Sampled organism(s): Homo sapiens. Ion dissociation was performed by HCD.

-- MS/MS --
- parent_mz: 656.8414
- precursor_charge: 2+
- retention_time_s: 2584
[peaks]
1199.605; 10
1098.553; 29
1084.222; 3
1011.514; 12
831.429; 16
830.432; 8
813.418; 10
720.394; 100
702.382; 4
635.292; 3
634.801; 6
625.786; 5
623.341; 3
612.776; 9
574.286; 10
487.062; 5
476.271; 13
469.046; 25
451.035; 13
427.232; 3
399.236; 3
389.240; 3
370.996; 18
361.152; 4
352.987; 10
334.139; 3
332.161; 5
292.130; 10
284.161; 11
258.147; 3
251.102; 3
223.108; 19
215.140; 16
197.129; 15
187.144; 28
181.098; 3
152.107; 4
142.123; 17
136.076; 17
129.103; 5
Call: ITSYQPFSLEK
Match confidence: 0.99
Mass error: -2.1 ppm; Matched intensity: 70%; Species: Homo sapiens; Precursor neutral mass: 1311.668 Da
Assignments:
ion	m/z
y3+	389.240
y4+	476.271
y5+	623.341
y6+	720.394
y8+	1011.514
y9+	1098.553
y10+	1199.605
b2+	215.140
y1-H2O+	129.103
y2-H2O+	258.147
y6-H2O+	702.382
y7-H2O+	830.432
y7-NH3+	831.429
b2-H2O+	197.129
b3-H2O+	284.161
a2+	187.144
int. SY-CO	223.108
int. SY	251.102
int. YQ	292.130
int. PFS	332.161
int. PFSLE	574.286
Imm-Y	136.076